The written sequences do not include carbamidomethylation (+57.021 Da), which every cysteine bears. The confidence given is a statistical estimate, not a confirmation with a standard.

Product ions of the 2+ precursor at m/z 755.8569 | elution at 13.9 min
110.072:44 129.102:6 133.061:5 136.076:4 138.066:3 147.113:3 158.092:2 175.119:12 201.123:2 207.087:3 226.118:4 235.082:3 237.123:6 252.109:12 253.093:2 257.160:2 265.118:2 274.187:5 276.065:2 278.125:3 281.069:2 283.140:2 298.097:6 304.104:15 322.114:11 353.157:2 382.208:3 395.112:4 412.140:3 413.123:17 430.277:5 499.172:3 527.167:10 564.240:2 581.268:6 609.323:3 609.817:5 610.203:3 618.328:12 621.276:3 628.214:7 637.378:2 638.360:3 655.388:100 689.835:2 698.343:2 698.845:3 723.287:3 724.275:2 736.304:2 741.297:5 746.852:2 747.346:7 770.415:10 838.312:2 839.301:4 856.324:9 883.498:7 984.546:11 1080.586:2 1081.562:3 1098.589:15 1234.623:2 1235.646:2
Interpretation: DCHNTLDPQGVVR
Estimated confidence: 99%
Lower-ranked matches: none in contention
Elemental formula: C61H99N21O22S; Theoretical neutral mass: 1509.6994 Da; Share of listed intensity explained: 81%; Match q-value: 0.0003; Precursor neutral mass: 1509.699 Da; Stretches of unproven order: P8-Q9, G10-V11
Ions assigned: y(1) (175.119); y(2) (274.187); y(4) (430.277); y(6) (655.388); y(7) (770.415); y(8) (883.498); y(9) (984.546); y(10) (1098.589); y(11) (1235.646); y(11)++ (618.328); y(12)++ (698.343); b(2) (276.065); b(3) (413.123); b(4) (527.167); b(5) (628.214); b(6) (741.297); b(7) (856.324); y(1)-NH3 (158.092); y(2)-NH3 (257.160); y(6)-NH3 (638.360); y(10)-H2O (1080.586); y(10)-NH3 (1081.562); y(11)-H2O++ (609.323); y(11)-NH3++ (609.817); y(12)-NH3++ (689.835); b(3)-H2O (395.112); b(5)-H2O (610.203); b(6)-H2O (723.287); b(6)-NH3 (724.275); b(7)-H2O (838.312); b(7)-NH3 (839.301); a(4) (499.172); precursor-H2O++ (746.852); precursor-NH3++ (747.346); int(PQ) (226.118); int(HN) (252.109); int(PQG) (283.140); int(CH) (298.097); int(HNT) (353.157); int(PQGV) (382.208); int(CHN) (412.140); imm H (110.072); y(12)++ isotope (698.845)

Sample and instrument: Proteins were cut into peptides with trypsin. MS2 spectra: HCD, acquired on Q Exactive.